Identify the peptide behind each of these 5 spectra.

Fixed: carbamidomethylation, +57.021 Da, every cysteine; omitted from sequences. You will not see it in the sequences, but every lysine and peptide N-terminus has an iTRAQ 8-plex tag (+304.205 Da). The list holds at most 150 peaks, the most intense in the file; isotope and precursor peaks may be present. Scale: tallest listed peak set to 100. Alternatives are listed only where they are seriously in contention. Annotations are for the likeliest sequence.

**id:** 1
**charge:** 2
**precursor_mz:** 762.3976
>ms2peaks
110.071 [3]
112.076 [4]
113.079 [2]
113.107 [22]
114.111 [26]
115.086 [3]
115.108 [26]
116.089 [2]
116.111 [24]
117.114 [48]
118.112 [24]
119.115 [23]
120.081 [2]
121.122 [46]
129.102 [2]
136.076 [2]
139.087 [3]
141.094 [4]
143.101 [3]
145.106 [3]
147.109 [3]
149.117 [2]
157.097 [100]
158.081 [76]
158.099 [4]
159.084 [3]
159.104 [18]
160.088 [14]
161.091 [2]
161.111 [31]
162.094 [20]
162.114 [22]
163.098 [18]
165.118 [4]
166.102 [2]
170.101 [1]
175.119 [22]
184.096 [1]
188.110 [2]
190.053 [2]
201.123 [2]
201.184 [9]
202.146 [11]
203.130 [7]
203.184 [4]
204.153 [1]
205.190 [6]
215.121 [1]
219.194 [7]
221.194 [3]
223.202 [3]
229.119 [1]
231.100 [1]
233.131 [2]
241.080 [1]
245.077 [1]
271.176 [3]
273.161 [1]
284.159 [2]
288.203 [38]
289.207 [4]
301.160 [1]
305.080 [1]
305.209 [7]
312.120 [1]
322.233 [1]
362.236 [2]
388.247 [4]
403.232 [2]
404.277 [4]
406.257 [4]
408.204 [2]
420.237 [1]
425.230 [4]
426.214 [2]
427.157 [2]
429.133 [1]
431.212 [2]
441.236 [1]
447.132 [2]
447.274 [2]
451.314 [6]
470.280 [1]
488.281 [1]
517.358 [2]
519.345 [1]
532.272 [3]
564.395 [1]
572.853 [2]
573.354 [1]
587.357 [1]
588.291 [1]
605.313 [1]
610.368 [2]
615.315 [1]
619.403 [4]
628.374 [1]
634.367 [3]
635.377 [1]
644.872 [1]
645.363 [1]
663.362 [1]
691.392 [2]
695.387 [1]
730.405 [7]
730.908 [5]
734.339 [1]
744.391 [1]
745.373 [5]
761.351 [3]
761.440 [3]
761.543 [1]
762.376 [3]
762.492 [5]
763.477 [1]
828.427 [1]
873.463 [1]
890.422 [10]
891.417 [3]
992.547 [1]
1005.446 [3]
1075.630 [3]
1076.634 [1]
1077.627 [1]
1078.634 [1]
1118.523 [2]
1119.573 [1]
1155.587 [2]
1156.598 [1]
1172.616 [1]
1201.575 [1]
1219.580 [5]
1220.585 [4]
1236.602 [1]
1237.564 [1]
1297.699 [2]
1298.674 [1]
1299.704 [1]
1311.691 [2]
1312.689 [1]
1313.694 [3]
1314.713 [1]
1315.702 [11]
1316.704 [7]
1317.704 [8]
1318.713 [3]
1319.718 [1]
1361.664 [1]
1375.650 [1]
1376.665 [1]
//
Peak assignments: y1 (175.119), y2 (288.203), y3 (403.232), y4 (532.272), y6 (734.339), y8 (890.422), y9 (1005.446), y10 (1118.523), b1 (406.257), b2 (519.345), b3 (634.367), b4 (691.392), b9 (1236.602), y2-NH3 (271.176), reporter (113.107), reporter (114.111), reporter (115.108), reporter (116.111), reporter (117.114), reporter (118.112), reporter (119.115), reporter (121.122), y2 isotope (289.207)
Putative peptide: TIDGVSDEDIR 99%
Modifications: only the fixed ones; Monoisotopic mass: 1522.7782 Da; Protein match: phosphoglycerate mutase (2,3-diphosphoglycerate-dependent) (PTTT1_LOCUS3021, A0A8J9RZI4); Species: Phaeodactylum tricornutum; Order taken from the database: S6-D7

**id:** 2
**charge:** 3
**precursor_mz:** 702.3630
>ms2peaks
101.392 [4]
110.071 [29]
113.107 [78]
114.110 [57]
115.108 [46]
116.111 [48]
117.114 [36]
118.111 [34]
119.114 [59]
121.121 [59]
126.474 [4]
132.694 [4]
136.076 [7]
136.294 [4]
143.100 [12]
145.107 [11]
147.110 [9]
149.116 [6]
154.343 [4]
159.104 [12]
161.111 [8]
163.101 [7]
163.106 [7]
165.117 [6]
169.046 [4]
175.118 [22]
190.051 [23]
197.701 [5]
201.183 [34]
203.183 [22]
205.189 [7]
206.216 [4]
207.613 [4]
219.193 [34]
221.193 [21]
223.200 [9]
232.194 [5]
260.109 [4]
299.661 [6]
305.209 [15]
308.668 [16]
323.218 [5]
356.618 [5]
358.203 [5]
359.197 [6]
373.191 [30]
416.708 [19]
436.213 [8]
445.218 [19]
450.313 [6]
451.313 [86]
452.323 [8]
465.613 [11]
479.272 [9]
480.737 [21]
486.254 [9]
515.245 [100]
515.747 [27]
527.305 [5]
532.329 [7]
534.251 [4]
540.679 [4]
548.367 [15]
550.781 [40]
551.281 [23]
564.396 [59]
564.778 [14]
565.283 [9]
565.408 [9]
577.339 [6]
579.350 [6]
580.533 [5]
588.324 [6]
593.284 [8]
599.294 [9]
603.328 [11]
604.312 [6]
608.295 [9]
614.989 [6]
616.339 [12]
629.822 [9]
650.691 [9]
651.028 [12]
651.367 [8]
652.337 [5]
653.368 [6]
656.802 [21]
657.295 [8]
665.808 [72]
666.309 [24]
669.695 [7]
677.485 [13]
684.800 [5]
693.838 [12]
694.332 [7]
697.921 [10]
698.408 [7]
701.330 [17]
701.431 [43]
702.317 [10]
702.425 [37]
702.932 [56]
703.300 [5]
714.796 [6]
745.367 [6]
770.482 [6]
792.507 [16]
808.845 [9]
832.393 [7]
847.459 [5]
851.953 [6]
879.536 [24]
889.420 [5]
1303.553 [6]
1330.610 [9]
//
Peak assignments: y1 (451.313), y2 (564.396), y3 (677.485), y4 (792.507), y5 (879.536), b2 (479.272), b3 (616.339), b3++ (308.668), b4 (745.367), b4++ (373.191), b5 (832.393), b5++ (416.708), b6 (889.420), b6++ (445.218), b7++ (480.737), b10++ (657.295), b11++ (714.796), b3-H2O++ (299.661), b6-H2O++ (436.213), b8-H3PO4++ (515.245), b9-H3PO4++ (564.778), b10-H3PO4++ (608.295), b11-H3PO4 (1330.610), b11-H3PO4++ (665.808), prec-H3PO4+++ (669.695), H immonium (110.071), tag ion (305.209), reporter (113.107), reporter (114.110), reporter (115.108), reporter (116.111), reporter (117.114), reporter (118.111), reporter (119.114), reporter (121.121), b8-H3PO4++ isotope (515.747), b9-H3PO4++ isotope (565.283), b11-H3PO4++ isotope (666.309)
Putative peptide: SSHESGAS(+79.97)VSDIIK 99%
Modifications: phosphorylation on S8; Monoisotopic mass: 2104.0663 Da; Protein match: PDZ domain-containing protein (PTTT1_LOCUS9813, A0A8J9X1N9); Species: Phaeodactylum tricornutum; Order taken from the database: S1-S2, S8-V9

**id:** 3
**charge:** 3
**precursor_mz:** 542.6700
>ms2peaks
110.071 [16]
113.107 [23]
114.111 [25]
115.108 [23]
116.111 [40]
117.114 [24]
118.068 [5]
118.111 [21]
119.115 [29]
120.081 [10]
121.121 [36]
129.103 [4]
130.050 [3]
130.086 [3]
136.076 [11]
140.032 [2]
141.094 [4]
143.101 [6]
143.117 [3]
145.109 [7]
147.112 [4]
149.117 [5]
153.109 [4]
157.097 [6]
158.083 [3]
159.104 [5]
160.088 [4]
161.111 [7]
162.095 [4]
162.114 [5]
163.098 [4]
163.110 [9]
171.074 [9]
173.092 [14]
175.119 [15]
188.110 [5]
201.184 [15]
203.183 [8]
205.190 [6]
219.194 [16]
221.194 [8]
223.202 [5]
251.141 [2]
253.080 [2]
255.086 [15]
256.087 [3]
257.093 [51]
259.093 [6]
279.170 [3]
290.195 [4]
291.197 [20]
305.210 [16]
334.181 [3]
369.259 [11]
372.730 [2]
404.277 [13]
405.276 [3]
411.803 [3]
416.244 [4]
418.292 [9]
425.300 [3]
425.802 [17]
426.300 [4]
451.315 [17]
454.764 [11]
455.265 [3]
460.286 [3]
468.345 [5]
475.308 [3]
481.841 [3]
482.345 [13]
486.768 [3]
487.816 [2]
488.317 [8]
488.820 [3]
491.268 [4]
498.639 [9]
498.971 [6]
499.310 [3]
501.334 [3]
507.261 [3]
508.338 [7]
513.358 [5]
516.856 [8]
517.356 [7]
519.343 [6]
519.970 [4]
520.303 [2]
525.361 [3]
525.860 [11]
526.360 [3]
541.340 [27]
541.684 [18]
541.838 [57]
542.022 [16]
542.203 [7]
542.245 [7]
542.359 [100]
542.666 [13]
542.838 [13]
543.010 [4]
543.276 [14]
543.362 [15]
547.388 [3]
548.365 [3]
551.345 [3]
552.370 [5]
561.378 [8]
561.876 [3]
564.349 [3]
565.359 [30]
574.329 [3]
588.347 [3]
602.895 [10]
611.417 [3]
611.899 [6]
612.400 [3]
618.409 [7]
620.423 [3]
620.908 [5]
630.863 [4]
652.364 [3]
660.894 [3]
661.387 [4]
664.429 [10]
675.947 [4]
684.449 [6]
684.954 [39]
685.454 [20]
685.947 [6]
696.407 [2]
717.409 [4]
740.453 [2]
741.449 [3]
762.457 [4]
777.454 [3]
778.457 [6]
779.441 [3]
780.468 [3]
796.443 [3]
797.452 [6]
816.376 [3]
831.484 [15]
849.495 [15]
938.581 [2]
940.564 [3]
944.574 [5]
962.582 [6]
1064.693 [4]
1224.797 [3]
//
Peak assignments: y1 (451.315), y2 (508.338), y3 (565.359), y4 (664.429), b1 (418.292), b2 (519.343), b3 (618.409), b5 (762.457), b6 (849.495), b7 (962.582), b2-H2O (501.334), b6-H2O (831.484), b7-H2O (944.574), tag ion (305.210), reporter (113.107), reporter (114.111), reporter (115.108), reporter (116.111), reporter (117.114), reporter (118.111), reporter (119.115), reporter (121.121)
Putative peptide: LTVSGSLVGGK 99%
Modifications: only the fixed ones; Monoisotopic mass: 1624.9973 Da; Protein match: Enoyl reductase (ER) domain-containing protein (PHATRDRAFT_30246, B7GA85); Species: Phaeodactylum tricornutum; Order taken from the database: S4-G5

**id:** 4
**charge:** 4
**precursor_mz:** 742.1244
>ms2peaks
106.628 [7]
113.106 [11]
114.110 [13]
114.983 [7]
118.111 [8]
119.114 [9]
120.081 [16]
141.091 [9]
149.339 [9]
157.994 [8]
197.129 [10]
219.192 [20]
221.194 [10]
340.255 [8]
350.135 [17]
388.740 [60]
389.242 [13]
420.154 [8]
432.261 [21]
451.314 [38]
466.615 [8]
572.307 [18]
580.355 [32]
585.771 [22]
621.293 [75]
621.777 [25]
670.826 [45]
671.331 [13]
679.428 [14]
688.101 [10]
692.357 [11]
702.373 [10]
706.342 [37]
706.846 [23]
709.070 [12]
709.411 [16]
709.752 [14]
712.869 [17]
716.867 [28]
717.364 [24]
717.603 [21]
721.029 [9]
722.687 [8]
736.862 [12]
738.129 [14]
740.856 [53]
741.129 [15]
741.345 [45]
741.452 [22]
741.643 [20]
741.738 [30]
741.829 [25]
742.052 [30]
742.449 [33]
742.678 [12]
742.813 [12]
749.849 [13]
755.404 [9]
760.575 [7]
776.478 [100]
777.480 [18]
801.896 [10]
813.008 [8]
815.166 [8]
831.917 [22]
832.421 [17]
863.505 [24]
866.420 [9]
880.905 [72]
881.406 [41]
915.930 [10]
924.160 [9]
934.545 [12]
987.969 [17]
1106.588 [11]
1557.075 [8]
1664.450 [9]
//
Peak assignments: y1 (451.314), y2 (580.355), y3 (679.428), y4 (776.478), y4++ (388.740), y5 (863.505), y5++ (432.261), y6 (934.545), y8 (1106.588), b8++ (585.771), b9++ (621.293), b10++ (670.826), b11++ (706.342), b12++ (749.849), b14++ (880.905), b9-H3PO4++ (572.307), b14-H3PO4++ (831.917), internal PV (197.129), internal SFD (350.135), reporter (113.106), reporter (114.110), reporter (118.111), reporter (119.114), y4++ isotope (389.242), b10++ isotope (671.331), b11++ isotope (706.846), y4 isotope (777.480), b14-H3PO4++ isotope (832.421), b14++ isotope (881.406)
Putative peptide: ARS(+79.97)IDDGAAVASFDVDGASPVEK 99%
Modifications: phosphorylation on S3; Monoisotopic mass: 2964.4691 Da; Protein match: Uncharacterized protein (PTTT1_LOCUS9795, A0A8J9X2A1); Species: Phaeodactylum tricornutum; Order taken from the database: A1-A8, F13-D14, D16-G17

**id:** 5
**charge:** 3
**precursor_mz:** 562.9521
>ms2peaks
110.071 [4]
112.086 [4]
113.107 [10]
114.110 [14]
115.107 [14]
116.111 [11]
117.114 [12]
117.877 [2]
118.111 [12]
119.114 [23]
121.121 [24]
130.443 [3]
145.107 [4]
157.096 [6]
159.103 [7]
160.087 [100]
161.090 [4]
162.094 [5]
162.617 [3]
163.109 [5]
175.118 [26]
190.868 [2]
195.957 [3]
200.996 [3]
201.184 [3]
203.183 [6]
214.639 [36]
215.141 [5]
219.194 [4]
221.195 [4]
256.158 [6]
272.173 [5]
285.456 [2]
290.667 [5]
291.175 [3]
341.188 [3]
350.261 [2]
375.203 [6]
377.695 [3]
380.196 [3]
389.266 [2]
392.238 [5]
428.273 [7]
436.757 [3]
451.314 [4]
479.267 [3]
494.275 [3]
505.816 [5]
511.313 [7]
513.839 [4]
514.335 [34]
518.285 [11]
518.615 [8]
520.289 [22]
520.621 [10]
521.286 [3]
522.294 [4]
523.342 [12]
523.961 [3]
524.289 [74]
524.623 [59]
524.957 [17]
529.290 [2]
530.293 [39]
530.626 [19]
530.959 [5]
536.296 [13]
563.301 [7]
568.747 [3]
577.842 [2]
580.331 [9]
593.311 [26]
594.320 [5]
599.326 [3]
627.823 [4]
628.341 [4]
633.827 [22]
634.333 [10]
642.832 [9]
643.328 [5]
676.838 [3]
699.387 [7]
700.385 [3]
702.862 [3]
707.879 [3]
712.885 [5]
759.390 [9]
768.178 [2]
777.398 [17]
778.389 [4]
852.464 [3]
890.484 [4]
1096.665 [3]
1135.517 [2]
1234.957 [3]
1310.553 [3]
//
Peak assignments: y1 (175.118), y3 (428.273), y3++ (214.639), b1 (392.238), b2 (479.267), b3 (536.296), b4 (593.311), b6 (777.398), b7 (890.484), y4-H3PO4 (511.313), y4-H3PO4++ (256.158), y6-H3PO4 (699.387), y12-H3PO4++ (599.326), b3-H2O (518.285), b6-H2O (759.390), b12-H3PO4++ (707.879), prec-H3PO4+++ (530.293), R-NH3 immonium (112.086), reporter (113.107), reporter (114.110), reporter (115.107), reporter (116.111), reporter (117.114), reporter (118.111), reporter (119.114), reporter (121.121), y3++ isotope (215.141), prec-H3PO4+++ isotope (530.626), prec-H3PO4+++ 2nd isotope (530.959), b4 isotope (594.320), y6-H3PO4 isotope (700.385)
Putative peptide: SSGGPSLTST(+79.97)PRR 98%
Modifications: phosphorylation on T10; Monoisotopic mass: 1685.8405 Da; Protein match: PDZ domain-containing protein (PHATRDRAFT_47544, B7G416); Species: Phaeodactylum tricornutum; Order taken from the database: P5-S6, T8-T10, P11-R12

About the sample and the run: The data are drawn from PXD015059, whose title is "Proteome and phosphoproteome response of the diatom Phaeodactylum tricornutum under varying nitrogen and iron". The sample was sourced from Phaeodactylum tricornutum. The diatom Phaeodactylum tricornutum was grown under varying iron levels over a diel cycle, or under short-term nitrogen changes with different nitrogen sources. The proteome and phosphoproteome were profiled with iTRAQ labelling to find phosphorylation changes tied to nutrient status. The protein sample was treated with trypsin for digestion. Tandem mass spectra were obtained on LTQ Orbitrap Velos.